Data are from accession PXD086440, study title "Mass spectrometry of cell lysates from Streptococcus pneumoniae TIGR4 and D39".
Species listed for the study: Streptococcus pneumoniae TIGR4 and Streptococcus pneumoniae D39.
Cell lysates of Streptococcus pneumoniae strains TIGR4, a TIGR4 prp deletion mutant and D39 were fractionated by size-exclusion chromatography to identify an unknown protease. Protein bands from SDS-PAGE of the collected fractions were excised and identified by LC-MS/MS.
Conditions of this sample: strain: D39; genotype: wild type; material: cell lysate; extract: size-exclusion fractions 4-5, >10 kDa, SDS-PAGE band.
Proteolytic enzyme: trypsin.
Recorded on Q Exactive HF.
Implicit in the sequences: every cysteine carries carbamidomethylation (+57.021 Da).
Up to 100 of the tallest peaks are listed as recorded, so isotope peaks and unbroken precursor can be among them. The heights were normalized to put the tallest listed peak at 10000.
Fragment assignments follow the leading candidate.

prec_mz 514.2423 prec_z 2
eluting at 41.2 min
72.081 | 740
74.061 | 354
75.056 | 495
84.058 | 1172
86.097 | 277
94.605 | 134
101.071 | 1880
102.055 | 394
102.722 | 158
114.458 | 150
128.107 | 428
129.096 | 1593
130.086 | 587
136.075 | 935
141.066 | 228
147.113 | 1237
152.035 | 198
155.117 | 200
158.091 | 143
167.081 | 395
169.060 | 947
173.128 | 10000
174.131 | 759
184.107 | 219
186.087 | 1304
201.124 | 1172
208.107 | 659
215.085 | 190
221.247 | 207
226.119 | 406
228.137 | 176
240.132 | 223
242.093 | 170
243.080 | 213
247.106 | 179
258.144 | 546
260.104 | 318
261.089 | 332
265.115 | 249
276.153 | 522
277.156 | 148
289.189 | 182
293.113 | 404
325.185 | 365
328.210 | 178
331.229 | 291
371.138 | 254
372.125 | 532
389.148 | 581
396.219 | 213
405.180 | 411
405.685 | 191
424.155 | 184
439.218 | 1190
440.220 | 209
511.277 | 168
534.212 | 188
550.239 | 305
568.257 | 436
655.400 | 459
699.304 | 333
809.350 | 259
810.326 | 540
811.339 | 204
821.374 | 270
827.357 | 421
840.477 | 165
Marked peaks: 72.081 Imm-V, 74.061 a1+, 101.071 Imm-Q, 102.055 Imm-E, 130.086 y1-NH3+, 136.075 Imm-Y, 147.113 y1+, 173.128 a2+, 174.131 a2+ 13C, 201.124 b2+, 243.080 ME-H2O internal, 258.144 y2-H2O+, 260.104 QM internal, 261.089 ME internal, 276.153 y2+, 277.156 y2+ 13C, 293.113 EY internal, 371.138 QME-H2O internal, 389.148 QME internal, 405.180 y6-H2O++, 405.685 y6-H2O++ 13C, 424.155 MEY internal, 439.218 y3+, 440.220 y3+ 13C, 568.257 y4+, 699.304 y5+, 809.350 y6-H2O+, 810.326 y6-NH3+, 827.357 y6+
Shortlist:
  TVQMEYEK [0.99]
Chemical formula: C44H70N10O16S | Calculated mass: 1026.4692 Da | Explained intensity: 65% | Cleavages seen: 6 of 7 | Organism: Streptococcus pneumoniae | Neutral mass: 1026.470 Da | Residues the ladder does not order: T1-V2